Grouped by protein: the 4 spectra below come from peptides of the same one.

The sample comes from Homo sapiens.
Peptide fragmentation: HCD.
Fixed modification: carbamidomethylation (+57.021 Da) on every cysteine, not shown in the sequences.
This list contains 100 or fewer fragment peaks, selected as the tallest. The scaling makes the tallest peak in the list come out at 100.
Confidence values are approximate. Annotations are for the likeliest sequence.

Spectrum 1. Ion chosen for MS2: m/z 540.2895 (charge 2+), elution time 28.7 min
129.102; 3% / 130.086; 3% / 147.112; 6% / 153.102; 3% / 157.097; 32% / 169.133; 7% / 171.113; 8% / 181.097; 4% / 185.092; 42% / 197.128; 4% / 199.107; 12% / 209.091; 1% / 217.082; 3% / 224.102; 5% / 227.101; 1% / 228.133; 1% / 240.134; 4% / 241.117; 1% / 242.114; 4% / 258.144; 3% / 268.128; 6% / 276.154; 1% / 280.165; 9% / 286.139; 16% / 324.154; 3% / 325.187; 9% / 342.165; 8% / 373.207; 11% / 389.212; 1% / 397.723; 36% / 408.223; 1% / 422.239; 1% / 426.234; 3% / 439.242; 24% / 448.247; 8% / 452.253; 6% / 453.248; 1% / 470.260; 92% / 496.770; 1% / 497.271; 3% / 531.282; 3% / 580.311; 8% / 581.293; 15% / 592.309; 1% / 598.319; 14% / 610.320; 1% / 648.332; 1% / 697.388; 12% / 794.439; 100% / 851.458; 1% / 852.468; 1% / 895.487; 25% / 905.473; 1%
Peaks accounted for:
m/z 147.11: y1
m/z 276.15: y2
m/z 373.21: y3
m/z 470.26: y4
m/z 598.32: y5
m/z 697.39: y6
m/z 794.44: y7
m/z 397.72: y7^2
m/z 895.49: y8
m/z 448.25: y8^2
m/z 496.77: y9^2
m/z 185.09: b2
m/z 286.14: b3
m/z 610.32: b6
m/z 129.10: y1-18
m/z 130.09: y1-17
m/z 452.25: y4-18
m/z 580.31: y5-18
m/z 581.29: y5-17
m/z 389.21: y7-17^2
m/z 439.24: y8-18^2
m/z 268.13: b3-18
m/z 592.31: b6-18
m/z 157.10: a2
m/z 258.14: a3
m/z 531.28: parent-18^2
m/z 169.13: int. PV-28
m/z 171.11: int. PT-28
m/z 181.10: int. PT-18
m/z 197.13: int. PV
m/z 199.11: int. PT
m/z 209.09: int. PE-18
m/z 227.10: int. PE
m/z 228.13: int. VQ
m/z 324.15: int. PPE
m/z 325.19: int. PVQ
m/z 422.24: int. PVQP
m/z 426.23: int. TPVQ
m/z 648.33: int. PVQPPE
Likeliest peptide: SPTPVQPPEK 99%

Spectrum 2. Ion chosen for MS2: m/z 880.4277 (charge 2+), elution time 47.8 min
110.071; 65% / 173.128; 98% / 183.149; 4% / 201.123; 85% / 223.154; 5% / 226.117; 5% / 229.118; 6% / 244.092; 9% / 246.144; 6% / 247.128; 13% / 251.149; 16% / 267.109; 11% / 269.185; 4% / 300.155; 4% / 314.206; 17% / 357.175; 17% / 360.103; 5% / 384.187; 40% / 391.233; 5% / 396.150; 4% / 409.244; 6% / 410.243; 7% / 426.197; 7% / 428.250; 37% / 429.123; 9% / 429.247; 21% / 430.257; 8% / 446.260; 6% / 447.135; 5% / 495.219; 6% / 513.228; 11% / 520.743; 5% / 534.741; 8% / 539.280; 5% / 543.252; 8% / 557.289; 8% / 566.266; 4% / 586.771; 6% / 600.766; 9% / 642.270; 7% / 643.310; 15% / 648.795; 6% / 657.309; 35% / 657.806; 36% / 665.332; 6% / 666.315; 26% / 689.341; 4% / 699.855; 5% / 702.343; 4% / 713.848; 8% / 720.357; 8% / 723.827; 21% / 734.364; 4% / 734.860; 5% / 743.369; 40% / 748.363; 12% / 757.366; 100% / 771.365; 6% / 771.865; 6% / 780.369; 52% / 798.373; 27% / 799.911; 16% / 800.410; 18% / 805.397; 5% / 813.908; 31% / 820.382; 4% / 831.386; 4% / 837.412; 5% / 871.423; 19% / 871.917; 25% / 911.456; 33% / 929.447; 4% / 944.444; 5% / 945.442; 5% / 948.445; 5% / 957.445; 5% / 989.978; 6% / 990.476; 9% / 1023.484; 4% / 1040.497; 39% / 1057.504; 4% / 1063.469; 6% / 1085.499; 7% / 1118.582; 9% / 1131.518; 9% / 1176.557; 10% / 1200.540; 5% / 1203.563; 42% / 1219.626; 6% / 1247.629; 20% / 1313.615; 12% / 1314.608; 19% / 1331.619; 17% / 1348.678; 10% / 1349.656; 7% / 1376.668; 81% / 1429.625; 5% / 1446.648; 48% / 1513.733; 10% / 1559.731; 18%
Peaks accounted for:
m/z 247.13: y2
m/z 384.19: y3
m/z 513.23: y4
m/z 642.27: y5
m/z 798.37: y6
m/z 911.46: y7
m/z 1040.50: y8
m/z 1203.56: y9
m/z 1331.62: y10
m/z 666.32: y10^2
m/z 1446.65: y11
m/z 723.83: y11^2
m/z 1559.73: y12
m/z 780.37: y12^2
m/z 201.12: b2
m/z 314.21: b3
m/z 557.29: b5
m/z 720.36: b6
m/z 1118.58: b9
m/z 1247.63: b10
m/z 1376.67: b11
m/z 1513.73: b12
m/z 757.37: b12^2
m/z 813.91: b13^2
m/z 229.12: y2-18
m/z 495.22: y4-18
m/z 1313.62: y10-18
m/z 657.31: y10-18^2
m/z 657.81: y10-17^2
m/z 1429.63: y11-17
m/z 771.37: y12-18^2
m/z 539.28: b5-18
m/z 702.34: b6-18
m/z 831.39: b7-18
m/z 748.36: b12-18^2
m/z 805.40: b13-17^2
m/z 173.13: a2
m/z 1219.63: a10
m/z 1348.68: a11
m/z 871.42: parent-18^2
m/z 871.92: parent-17^2
m/z 223.15: int. HL-28
m/z 244.09: int. DQ
m/z 251.15: int. HL
m/z 267.11: int. EH
m/z 357.18: int. IDQ
m/z 396.15: int. EEH
m/z 110.07: immonium H
m/z 771.87: y12-18^2+i
Likeliest peptide: SIIDQYELREEHLD 99%

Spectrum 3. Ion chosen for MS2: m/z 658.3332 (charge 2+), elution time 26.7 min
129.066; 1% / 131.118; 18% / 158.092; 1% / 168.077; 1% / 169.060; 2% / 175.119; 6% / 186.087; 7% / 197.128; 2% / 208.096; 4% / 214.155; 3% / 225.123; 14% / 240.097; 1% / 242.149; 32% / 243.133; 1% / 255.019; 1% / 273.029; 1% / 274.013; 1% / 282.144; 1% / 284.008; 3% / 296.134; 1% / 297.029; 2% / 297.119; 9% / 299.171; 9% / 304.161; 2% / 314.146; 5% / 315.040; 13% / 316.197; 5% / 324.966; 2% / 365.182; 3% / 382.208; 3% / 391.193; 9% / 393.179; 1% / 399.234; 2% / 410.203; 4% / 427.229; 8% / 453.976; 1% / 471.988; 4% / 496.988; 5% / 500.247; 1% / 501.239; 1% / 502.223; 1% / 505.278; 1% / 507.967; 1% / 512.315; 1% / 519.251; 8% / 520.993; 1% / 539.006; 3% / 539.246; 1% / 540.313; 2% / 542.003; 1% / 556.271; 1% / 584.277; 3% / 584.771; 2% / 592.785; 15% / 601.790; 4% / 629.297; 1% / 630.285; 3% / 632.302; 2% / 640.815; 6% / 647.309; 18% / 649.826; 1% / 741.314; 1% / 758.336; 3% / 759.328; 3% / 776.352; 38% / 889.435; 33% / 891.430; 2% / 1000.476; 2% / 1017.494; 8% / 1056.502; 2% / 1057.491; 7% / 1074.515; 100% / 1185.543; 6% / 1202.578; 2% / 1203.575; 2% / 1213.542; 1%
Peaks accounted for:
m/z 175.12: y1
m/z 304.16: y2
m/z 391.19: y3
m/z 519.25: y4
m/z 647.31: y5
m/z 776.35: y6
m/z 889.44: y7
m/z 1017.49: y8
m/z 1074.52: y9
m/z 1202.58: y10
m/z 601.79: y10^2
m/z 242.15: b2
m/z 299.17: b3
m/z 427.23: b4
m/z 540.31: b5
m/z 158.09: y1-17
m/z 501.24: y4-18
m/z 502.22: y4-17
m/z 629.30: y5-18
m/z 630.29: y5-17
m/z 758.34: y6-18
m/z 759.33: y6-17
m/z 1000.48: y8-17
m/z 500.25: y8-18^2
m/z 1056.50: y9-18
m/z 1057.49: y9-17
m/z 1185.54: y10-17
m/z 592.79: y10-18^2
m/z 225.12: b2-17
m/z 282.14: b3-17
m/z 410.20: b4-17
m/z 214.16: a2
m/z 399.23: a4
m/z 512.32: a5
m/z 649.83: parent-17^2
m/z 186.09: int. QG
m/z 243.13: int. IE
m/z 314.15: int. QGQ
m/z 1203.58: y10+i
Likeliest peptide: IQGQIEQQSER 99%

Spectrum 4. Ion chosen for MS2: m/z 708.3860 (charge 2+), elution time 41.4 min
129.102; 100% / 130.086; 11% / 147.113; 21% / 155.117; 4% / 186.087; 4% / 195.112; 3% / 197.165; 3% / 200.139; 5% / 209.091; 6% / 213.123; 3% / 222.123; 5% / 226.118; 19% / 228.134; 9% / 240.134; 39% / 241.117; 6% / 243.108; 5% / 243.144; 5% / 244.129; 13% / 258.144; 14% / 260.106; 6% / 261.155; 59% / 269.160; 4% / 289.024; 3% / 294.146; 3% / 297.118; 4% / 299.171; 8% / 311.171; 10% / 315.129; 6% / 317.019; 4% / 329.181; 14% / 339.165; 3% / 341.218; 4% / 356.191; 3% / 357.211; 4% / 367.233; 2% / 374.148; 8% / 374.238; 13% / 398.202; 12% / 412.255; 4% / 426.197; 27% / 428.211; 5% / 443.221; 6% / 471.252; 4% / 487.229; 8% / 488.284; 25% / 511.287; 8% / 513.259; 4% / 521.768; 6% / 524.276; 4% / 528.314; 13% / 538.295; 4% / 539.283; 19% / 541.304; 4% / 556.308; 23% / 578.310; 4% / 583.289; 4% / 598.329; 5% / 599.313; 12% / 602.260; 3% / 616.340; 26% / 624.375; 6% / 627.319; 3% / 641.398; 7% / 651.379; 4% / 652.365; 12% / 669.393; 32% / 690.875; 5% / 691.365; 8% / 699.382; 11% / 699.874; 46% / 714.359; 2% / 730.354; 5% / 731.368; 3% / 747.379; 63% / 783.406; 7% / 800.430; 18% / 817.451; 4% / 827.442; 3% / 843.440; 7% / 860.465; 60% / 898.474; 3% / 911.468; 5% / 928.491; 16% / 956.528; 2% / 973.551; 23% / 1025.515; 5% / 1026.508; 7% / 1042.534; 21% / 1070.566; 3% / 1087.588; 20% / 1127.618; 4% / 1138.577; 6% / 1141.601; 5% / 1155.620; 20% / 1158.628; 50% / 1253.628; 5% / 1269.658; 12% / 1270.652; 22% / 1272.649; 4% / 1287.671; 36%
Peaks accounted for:
m/z 147.11: y1
m/z 261.16: y2
m/z 374.24: y3
m/z 488.28: y4
m/z 616.34: y5
m/z 747.38: y6
m/z 860.47: y7
m/z 973.55: y8
m/z 1087.59: y9
m/z 1158.63: y10
m/z 1287.67: y11
m/z 258.14: b2
m/z 329.18: b3
m/z 443.22: b4
m/z 556.31: b5
m/z 669.39: b6
m/z 800.43: b7
m/z 928.49: b8
m/z 1042.53: b9
m/z 521.77: b9^2
m/z 1155.62: b10
m/z 578.31: b10^2
m/z 1269.66: b11
m/z 129.10: y1-18
m/z 130.09: y1-17
m/z 243.14: y2-18
m/z 244.13: y2-17
m/z 357.21: y3-17
m/z 471.25: y4-17
m/z 599.31: y5-17
m/z 730.35: y6-17
m/z 843.44: y7-17
m/z 956.53: y8-17
m/z 1070.57: y9-17
m/z 1141.60: y10-17
m/z 1270.65: y11-17
m/z 240.13: b2-18
m/z 241.12: b2-17
m/z 311.17: b3-18
m/z 426.20: b4-17
m/z 538.30: b5-18
m/z 539.28: b5-17
m/z 651.38: b6-18
m/z 652.37: b6-17
m/z 783.41: b7-17
m/z 911.47: b8-17
m/z 1025.52: b9-17
m/z 513.26: b9-17^2
m/z 528.31: a5
m/z 641.40: a6
m/z 1127.62: a10
m/z 699.38: parent-18^2
m/z 699.87: parent-17^2
m/z 186.09: int. AN
m/z 200.14: int. NL-28
m/z 228.13: int. NL
m/z 243.11: int. QN
m/z 260.11: int. MQ
m/z 297.12: int. EAN-18
m/z 299.17: int. ANL
m/z 315.13: int. EAN
m/z 341.22: int. NLL
m/z 356.19: int. QNL
m/z 374.15: int. MQN
m/z 412.26: int. ANLL
m/z 428.21: int. EANL
m/z 487.23: int. LMQN
Likeliest peptide: KEANLLMQNLNK 99%

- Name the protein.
  Beta-taxilin (TXLNB, Q8N3L3).

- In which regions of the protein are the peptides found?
  SPTPVQPPEK (38-47), KEANLLMQNLNK (143-154), IQGQIEQQSER (257-267), SIIDQYELREEHLD (284-297).

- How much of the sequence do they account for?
  They cover 7% of the protein, 47 of its 684 residues.